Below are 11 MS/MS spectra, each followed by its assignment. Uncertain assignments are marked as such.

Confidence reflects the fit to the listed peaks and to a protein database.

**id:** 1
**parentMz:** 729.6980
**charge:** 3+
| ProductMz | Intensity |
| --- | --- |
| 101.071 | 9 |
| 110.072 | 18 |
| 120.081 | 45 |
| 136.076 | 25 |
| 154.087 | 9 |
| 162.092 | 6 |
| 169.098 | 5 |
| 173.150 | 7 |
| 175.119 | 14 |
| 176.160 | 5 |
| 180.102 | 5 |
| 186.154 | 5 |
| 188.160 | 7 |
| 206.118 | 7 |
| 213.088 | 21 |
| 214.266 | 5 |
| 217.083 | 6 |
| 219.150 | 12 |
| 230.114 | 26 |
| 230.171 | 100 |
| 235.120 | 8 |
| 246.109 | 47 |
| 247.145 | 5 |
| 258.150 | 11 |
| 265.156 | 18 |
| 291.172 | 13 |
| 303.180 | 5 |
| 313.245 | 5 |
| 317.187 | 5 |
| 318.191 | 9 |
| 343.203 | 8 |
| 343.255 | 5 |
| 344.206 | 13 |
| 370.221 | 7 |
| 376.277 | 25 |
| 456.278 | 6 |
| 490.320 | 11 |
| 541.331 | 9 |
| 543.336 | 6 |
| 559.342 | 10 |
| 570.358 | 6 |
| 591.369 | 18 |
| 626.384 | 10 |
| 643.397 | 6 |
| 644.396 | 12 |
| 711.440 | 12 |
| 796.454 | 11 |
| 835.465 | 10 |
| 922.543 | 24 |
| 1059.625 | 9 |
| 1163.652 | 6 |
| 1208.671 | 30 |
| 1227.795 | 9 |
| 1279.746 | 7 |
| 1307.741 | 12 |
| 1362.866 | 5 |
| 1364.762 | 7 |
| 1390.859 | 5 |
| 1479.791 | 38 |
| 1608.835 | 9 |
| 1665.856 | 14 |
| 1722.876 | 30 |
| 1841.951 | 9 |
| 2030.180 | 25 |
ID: not identified

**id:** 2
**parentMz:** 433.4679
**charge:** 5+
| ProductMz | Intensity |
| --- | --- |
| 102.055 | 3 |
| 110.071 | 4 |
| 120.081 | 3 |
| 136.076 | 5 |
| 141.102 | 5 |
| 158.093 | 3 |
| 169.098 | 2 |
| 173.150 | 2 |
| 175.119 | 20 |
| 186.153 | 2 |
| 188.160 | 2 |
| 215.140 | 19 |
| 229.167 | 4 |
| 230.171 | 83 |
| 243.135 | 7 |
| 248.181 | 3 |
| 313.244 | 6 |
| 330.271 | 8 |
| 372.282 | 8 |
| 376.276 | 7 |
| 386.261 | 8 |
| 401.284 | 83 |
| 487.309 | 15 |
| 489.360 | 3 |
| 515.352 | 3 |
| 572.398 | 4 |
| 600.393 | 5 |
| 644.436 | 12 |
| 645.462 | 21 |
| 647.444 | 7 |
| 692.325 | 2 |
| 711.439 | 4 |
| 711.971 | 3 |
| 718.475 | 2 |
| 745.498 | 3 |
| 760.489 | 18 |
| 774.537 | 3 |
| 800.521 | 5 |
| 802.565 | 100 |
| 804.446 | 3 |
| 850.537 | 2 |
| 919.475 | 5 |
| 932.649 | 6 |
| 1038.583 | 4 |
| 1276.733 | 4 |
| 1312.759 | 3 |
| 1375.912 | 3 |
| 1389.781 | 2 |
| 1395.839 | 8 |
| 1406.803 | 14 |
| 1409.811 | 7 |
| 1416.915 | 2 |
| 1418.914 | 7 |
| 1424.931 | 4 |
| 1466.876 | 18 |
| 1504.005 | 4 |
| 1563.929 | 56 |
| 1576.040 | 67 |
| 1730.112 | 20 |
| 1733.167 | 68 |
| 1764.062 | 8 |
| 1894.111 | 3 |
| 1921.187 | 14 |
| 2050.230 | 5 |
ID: [+229.1629]-GTLVPRLADHRTQIK[+229.1629] (prob. 45%) or something unlisted (prob. 55%)
Labelled peaks:
ion	m/z
H immonium	110.071
tag ion	230.171
y1	376.276
y2	489.360
a4	572.398
b4	600.393
y10	1466.876
y11	1563.929

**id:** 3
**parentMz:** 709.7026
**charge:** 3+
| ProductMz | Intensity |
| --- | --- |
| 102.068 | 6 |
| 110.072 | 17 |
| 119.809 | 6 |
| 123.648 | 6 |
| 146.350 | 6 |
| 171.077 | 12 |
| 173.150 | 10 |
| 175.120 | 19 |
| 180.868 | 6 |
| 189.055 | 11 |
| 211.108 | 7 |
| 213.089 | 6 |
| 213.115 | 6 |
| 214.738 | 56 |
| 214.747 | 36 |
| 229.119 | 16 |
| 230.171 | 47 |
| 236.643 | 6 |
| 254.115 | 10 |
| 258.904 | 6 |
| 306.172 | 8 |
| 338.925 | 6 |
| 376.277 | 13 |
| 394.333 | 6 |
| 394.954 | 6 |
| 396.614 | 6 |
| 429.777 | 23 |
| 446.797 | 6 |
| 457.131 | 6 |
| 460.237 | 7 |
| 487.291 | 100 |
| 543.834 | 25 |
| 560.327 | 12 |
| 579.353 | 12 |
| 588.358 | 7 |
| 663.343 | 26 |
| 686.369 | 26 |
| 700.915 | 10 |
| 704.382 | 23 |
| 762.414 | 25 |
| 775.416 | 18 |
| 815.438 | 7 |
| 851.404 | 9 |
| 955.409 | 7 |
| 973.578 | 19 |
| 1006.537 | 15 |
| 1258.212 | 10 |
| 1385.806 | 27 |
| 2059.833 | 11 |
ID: unidentified

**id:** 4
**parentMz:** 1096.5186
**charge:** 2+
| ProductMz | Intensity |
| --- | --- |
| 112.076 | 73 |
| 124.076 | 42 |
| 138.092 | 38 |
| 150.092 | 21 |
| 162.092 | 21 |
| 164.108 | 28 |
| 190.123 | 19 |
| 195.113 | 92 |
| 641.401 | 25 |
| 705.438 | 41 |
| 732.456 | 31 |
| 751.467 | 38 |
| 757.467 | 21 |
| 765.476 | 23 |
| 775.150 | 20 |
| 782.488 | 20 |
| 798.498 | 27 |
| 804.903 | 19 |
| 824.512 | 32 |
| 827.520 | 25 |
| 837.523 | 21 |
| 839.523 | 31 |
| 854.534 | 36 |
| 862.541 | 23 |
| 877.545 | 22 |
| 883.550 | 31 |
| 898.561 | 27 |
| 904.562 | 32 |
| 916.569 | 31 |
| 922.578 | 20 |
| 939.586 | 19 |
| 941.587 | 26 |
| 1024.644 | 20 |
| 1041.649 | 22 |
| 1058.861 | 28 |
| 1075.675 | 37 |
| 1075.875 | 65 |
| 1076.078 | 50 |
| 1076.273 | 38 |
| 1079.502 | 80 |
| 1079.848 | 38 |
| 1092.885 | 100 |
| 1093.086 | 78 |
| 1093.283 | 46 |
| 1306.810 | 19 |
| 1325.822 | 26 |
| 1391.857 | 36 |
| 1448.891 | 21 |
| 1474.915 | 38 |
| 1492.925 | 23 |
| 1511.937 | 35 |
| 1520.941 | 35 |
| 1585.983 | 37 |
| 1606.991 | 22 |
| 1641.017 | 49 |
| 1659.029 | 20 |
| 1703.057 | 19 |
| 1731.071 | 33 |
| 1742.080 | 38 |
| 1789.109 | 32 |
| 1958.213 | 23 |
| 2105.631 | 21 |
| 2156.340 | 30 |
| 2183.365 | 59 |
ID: [+229.1629]-VDGNM[+15.9949]MWHQDNQDK[+229.1629] (prob. 30%) or [+229.1629]-VDGNMM[+15.9949]WHQDNQDK[+229.1629] (prob. 10%) or something unlisted (prob. 60%)
Labelled peaks under the best match:
ion	m/z
b7	1079.502

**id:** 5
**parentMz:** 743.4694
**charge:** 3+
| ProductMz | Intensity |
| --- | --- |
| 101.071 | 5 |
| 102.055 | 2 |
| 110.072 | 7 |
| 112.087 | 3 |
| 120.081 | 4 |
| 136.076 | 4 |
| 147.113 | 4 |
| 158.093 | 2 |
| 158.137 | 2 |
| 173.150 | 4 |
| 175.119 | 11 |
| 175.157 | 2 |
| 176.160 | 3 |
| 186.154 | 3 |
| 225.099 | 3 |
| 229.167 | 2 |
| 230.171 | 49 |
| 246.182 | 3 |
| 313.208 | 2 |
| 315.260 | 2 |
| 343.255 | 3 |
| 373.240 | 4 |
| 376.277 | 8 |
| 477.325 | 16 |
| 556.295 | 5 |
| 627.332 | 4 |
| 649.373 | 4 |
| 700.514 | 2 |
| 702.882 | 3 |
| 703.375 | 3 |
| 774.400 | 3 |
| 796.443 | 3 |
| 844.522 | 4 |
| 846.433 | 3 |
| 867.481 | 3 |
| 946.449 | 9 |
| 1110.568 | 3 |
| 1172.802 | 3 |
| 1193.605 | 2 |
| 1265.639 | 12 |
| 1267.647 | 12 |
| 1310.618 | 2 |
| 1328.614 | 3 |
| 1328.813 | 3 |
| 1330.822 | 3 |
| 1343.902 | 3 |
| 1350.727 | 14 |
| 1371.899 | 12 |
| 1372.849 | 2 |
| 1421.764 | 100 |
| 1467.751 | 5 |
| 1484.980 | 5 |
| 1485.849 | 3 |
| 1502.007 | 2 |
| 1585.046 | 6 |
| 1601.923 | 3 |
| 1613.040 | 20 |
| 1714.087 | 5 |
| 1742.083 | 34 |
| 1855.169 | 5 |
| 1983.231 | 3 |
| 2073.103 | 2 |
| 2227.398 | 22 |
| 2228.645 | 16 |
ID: no peptide assigned

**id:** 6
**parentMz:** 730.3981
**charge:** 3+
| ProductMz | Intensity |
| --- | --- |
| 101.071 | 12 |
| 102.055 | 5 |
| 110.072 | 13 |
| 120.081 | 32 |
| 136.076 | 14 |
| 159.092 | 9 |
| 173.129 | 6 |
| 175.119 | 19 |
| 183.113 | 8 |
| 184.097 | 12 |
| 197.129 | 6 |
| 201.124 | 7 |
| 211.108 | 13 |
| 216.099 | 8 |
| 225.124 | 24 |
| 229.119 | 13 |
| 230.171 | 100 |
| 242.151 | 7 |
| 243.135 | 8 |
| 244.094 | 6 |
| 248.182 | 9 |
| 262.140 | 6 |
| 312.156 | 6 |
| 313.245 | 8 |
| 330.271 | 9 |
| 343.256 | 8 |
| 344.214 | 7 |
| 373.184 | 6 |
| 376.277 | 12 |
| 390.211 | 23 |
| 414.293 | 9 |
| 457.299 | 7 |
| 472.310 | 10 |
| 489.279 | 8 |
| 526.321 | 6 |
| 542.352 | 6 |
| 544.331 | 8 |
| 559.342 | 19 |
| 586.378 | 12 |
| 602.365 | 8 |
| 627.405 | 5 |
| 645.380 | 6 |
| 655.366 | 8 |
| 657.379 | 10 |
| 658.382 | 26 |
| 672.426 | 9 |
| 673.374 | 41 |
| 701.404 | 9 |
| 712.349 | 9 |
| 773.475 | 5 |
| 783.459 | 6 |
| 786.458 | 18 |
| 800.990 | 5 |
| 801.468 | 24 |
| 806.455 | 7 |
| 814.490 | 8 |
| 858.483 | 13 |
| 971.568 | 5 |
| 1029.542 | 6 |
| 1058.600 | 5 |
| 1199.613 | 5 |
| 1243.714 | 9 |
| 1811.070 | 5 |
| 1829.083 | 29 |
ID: none found

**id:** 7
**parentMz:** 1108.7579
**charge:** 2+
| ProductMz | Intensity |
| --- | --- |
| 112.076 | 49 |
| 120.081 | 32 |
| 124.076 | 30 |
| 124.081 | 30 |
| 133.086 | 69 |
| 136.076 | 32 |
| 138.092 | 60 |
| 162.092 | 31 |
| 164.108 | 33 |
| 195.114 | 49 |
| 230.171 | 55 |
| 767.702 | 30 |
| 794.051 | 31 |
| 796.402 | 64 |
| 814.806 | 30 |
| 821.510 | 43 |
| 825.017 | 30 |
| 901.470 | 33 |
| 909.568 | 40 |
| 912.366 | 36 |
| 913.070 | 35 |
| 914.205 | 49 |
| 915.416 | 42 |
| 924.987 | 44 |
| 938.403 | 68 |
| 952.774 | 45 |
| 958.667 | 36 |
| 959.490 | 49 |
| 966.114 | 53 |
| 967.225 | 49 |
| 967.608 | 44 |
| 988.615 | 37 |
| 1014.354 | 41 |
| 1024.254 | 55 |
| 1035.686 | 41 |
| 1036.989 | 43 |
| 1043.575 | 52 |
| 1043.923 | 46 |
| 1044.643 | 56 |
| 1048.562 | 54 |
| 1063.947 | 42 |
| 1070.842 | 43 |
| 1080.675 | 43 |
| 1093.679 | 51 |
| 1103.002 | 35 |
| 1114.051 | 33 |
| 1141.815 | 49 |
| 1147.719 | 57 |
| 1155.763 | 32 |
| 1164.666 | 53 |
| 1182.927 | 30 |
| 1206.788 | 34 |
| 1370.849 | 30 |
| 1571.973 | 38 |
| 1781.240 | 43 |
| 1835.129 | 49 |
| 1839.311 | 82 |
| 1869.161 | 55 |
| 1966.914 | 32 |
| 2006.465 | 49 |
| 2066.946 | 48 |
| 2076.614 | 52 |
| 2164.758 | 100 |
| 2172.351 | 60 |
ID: no reliable match

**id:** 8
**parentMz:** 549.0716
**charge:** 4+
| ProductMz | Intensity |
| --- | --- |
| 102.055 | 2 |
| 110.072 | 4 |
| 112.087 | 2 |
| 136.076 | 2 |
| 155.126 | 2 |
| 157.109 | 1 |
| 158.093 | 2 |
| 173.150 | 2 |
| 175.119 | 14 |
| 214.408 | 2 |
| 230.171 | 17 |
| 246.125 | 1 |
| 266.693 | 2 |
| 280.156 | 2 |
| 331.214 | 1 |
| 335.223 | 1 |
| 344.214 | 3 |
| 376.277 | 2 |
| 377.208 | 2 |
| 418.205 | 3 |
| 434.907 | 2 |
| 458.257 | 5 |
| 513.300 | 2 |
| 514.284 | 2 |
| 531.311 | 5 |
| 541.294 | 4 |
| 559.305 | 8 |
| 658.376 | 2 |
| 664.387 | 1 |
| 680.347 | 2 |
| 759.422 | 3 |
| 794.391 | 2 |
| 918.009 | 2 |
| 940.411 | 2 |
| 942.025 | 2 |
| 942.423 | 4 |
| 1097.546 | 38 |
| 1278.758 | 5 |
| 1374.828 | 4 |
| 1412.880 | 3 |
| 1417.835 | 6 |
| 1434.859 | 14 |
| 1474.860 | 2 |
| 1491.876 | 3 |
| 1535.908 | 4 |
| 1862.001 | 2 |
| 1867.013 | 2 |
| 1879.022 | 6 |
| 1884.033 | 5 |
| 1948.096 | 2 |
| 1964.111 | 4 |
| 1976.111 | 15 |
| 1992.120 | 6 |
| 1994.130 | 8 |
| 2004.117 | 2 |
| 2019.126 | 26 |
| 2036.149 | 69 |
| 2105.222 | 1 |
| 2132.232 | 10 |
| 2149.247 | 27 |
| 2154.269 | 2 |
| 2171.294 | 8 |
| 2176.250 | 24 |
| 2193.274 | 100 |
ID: no reliable match

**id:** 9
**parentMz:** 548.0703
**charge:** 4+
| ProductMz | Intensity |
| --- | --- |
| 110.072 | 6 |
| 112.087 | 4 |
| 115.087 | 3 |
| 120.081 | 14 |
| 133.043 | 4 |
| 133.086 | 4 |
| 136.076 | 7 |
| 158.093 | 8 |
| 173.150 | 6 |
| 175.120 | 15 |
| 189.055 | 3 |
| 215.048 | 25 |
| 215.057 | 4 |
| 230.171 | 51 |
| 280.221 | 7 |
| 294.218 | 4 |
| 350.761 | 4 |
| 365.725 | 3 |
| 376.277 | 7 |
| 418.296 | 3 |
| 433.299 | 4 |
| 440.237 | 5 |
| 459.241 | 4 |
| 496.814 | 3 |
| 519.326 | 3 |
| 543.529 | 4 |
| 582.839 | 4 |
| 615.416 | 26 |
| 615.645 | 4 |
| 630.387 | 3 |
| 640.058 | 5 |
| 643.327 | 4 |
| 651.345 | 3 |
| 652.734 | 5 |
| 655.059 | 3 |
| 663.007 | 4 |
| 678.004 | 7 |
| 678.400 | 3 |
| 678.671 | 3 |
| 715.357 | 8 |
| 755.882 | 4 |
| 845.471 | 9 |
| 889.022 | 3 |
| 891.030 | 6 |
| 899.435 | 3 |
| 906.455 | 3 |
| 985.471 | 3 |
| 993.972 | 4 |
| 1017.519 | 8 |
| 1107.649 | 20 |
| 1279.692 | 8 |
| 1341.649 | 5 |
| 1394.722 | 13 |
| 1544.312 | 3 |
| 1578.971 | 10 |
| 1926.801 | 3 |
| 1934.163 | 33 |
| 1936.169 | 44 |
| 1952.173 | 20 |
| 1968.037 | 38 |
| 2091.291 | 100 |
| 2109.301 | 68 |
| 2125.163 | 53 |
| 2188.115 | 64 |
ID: [+229.1629]-K[+229.1629]LYEC[+57.0215]SK[+229.1629]C[+57.0215]GK[+229.1629] (prob. 70%) or something unlisted (prob. 30%)
Labelled peaks:
ion	m/z
C(cam) immonium	133.043
Y immonium	136.076
tag ion	230.171
b1^2	294.218
b2^2	350.761
y1	376.277
y2	433.299
b4^2	496.814

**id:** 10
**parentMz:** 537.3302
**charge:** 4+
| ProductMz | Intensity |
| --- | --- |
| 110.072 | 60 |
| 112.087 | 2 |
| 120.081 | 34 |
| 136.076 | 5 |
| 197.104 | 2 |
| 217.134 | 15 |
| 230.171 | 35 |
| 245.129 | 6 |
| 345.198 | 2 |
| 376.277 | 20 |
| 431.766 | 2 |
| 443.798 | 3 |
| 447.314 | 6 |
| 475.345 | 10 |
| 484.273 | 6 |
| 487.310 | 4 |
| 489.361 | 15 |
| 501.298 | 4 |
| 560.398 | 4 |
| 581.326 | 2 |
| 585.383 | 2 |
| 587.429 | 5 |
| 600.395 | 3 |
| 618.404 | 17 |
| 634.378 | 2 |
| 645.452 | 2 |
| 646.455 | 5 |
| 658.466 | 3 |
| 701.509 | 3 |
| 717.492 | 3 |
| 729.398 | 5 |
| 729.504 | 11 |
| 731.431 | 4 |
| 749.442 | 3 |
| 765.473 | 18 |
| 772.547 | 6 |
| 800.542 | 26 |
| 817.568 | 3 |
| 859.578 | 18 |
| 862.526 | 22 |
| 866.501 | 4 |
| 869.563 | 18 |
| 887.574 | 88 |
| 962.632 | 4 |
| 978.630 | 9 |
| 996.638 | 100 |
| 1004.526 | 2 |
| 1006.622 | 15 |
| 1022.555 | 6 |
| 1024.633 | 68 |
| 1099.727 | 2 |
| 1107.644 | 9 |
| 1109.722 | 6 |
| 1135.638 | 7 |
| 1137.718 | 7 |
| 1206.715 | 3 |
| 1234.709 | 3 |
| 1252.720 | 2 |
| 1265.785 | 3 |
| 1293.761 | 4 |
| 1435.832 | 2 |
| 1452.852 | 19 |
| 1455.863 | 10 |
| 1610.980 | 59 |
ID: no peptide assigned

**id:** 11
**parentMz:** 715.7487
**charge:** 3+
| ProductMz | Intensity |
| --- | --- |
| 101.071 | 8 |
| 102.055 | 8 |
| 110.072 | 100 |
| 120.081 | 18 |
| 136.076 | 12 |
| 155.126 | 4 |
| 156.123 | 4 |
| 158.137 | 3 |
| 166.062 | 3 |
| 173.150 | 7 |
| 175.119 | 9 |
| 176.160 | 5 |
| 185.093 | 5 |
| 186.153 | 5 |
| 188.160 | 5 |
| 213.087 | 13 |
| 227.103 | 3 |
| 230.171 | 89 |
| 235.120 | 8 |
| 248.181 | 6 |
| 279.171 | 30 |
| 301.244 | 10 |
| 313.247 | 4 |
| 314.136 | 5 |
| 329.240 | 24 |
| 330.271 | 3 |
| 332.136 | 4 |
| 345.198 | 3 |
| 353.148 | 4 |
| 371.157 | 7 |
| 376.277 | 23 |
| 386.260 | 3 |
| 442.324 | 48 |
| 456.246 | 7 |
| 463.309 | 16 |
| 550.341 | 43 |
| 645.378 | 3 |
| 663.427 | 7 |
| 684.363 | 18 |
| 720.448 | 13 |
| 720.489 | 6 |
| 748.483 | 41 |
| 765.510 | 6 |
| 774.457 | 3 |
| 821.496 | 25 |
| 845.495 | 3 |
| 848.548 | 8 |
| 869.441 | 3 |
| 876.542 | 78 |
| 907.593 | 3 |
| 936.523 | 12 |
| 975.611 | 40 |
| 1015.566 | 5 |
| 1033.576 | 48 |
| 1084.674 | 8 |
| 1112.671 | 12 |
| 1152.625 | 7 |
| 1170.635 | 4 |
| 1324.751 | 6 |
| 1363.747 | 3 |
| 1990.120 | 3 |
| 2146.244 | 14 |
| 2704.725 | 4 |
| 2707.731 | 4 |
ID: unidentified

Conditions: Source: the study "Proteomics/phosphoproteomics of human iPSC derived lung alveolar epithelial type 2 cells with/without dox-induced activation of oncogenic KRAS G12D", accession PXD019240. The sample is from Homo sapiens. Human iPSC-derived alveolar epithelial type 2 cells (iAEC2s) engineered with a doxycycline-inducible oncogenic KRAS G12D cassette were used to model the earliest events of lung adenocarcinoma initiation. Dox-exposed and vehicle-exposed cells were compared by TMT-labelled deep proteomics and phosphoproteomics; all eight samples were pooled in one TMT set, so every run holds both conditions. The protease here was trypsin. The mass spectrometer was Q Exactive HF-X. Fragment m/z values are singly charged equivalents where a charge could be assigned, and as recorded otherwise.